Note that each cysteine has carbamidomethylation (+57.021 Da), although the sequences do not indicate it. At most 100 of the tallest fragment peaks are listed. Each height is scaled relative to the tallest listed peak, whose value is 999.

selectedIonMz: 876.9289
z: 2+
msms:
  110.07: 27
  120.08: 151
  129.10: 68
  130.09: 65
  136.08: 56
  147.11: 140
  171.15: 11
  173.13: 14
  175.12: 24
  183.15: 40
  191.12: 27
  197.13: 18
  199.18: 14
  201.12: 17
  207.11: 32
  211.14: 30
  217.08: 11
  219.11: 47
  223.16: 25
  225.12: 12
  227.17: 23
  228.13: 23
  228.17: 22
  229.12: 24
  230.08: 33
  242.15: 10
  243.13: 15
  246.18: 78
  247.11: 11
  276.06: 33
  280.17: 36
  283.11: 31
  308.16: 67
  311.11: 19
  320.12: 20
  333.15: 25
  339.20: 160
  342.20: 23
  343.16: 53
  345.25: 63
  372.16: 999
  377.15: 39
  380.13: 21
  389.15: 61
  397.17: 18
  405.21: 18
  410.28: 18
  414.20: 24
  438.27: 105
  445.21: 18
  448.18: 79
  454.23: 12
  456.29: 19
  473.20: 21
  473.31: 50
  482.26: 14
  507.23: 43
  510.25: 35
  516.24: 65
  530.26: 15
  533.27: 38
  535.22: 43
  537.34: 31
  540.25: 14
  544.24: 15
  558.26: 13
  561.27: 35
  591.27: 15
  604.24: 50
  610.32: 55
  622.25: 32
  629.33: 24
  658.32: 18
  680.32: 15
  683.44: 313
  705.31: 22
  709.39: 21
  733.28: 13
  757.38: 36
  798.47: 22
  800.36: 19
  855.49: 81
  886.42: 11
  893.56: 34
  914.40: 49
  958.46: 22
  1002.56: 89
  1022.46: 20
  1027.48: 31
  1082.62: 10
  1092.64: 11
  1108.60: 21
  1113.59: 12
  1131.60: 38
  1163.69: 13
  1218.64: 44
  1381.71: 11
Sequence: (-17.03)-QLM(+15.99)YSEFGDPLQVVK (confidence 0.99)
Elemental formula: C80H121N17O25S | Explained intensity: 67% | Bond coverage: 12 of 14 | Precursor neutral mass: 1751.843 Da | Residues whose order the peaks leave open: Q1-L2, P10-L11
Fragment ions: 120.08 imm. F, 129.10 y1-H2O, 130.09 y1-NH3, 136.08 imm. Y, 147.11 y1, 183.15 PL-CO internal, 197.13 a2, 207.11 b2-H2O, 211.14 PL internal, 217.08 SE internal, 225.12 b2, 228.13 QV internal, 228.17 y2-H2O, 242.15 LQ internal, 246.18 y2, 283.11 M(+15.99)Y-CO internal, 308.16 b3-CH4SO, 311.11 M(+15.99)Y internal, 320.12 FGD internal, 339.20 PLQ internal, 345.25 y3, 372.16 b3, 438.27 PLQV internal, 454.23 DPLQ internal, 473.31 y4, 507.23 a4, 535.22 b4, 537.34 PLQVV internal, 604.24 b5-H2O, 622.25 b5, 683.44 y6, 733.28 b6-H2O, 798.47 y7, 855.49 y8, 1002.56 y9, 1113.59 y10-H2O, 1131.60 y10, 1218.64 y11, 1381.71 y12

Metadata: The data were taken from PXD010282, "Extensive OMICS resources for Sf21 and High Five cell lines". The study's record names Spodoptera frugiperda and Trichoplusia ni. The sample: strain: Sf21; material: cells; extract: tryptic peptides, high pH reversed-phase prefractionated; method: MaxQuant Andromeda peak list, HCD FTMS. Enzymatic digestion was performed using trypsin. These are deconvoluted peaks, so an ion of higher charge, the precursor included, can appear at its 1+ m/z.